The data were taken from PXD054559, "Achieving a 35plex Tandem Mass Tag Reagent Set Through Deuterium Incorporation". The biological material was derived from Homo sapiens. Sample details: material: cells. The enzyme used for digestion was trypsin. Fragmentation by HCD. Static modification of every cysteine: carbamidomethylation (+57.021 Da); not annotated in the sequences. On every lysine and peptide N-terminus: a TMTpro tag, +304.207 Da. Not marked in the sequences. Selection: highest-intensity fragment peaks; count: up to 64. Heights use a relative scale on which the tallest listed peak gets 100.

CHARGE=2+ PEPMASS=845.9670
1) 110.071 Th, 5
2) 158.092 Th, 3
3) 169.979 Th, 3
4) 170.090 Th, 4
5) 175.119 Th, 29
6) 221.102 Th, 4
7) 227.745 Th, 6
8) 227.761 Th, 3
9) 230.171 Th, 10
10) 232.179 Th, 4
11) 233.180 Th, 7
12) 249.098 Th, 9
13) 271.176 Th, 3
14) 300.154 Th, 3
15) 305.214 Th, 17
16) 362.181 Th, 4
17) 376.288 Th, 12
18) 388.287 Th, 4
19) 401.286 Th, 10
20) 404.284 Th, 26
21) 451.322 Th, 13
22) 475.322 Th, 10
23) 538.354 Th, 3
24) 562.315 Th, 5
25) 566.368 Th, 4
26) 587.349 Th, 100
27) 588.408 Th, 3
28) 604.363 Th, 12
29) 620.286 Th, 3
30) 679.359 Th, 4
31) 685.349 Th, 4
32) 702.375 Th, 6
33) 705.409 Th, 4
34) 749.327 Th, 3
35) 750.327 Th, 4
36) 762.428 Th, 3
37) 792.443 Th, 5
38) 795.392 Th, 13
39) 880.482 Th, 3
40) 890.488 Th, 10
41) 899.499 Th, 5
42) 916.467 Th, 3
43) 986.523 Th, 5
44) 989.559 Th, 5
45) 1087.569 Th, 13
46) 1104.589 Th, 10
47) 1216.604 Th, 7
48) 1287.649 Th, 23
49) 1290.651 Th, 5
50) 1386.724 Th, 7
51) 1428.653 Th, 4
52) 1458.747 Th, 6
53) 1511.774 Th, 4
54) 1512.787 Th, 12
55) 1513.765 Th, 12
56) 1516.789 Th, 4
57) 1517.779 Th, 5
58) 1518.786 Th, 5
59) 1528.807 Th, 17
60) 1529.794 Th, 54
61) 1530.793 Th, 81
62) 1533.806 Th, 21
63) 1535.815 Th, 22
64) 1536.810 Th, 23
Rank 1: VAETGQVDGELIR (99%)
Chemical formula: C66[13C]7H124N18[15N]2O25
Theoretical neutral mass: 1689.9222 Da
Precursor error: -1.6 ppm
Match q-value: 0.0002
Protein: Microtubule cross-linking factor 1 (MTCL1, Q9Y4B5)
Organism: Homo sapiens
Order not shown by the fragments: G9-E10
Peak annotations: y1 = 175.119, y3 = 401.286, y5 = 587.349, y6 = 702.375, y9 = 986.523, y10 = 1087.569, y11 = 1216.604, y12 = 1287.649, b1 = 404.284, b2 = 475.322, b3 = 604.363, b4 = 705.409, b5 = 762.428, b6 = 890.488, b7 = 989.559, b8 = 1104.589, b10 = 1290.651, y1-NH3 = 158.092, y2-NH3 = 271.176, y6-NH3 = 685.349, b11-NH3 = 1386.724, a1 = 376.288, int GEL = 300.154, tag ion = 305.214